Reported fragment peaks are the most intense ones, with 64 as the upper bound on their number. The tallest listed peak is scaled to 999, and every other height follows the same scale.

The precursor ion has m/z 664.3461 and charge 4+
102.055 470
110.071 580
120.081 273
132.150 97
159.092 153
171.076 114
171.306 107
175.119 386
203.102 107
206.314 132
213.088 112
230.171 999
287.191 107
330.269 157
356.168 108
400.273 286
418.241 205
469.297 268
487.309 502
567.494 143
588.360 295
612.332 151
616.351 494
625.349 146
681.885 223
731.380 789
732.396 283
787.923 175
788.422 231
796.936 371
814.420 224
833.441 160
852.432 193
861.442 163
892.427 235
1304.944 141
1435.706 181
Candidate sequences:
- [TMT6plex]-GLSEDTTEETLK[TMT6plex]ES[Dehydrated]FEGSVR [35%]
- [TMT6plex]-GLSEDTTEETLK[TMT6plex]E[Dehydrated]SFEGSVR [25%]
- [TMT6plex]-GLSEDTTEETLK[TMT6plex]ESFE[Dehydrated]GSVR [25%]
Taxon: Mus musculus; Measured neutral mass: 2653.355 Da
Annotated peaks, assuming the first: 175.12 is y1; 418.24 is y4; 892.43 is y8; 625.35 is y9 2+; 681.89 is y10 2+; 732.40 is y11 2+; 796.94 is y12 2+; 861.44 is y13 2+; 287.19 is b1; 400.27 is b2; 487.31 is b3; 616.35 is b4; 731.38 is b5; 787.92 is y12-H2O 2+; 788.42 is y12-NH3 2+; 852.43 is y13-H2O 2+; 469.30 is b3-H2O; 814.42 is b6-H2O; 588.36 is a4; 203.10 is int TT; 102.06 is E immonium; 120.08 is F immonium; 230.17 is whole tag

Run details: Sample from Mus musculus. The sample: strain: C3H/10T1/2; material: cell lysate; extract: 4xS1m aptamer RNA pulldown, RNase A eluate. Enzymatic digestion was performed using trypsin. Instrument: LTQ Orbitrap Elite, HCD.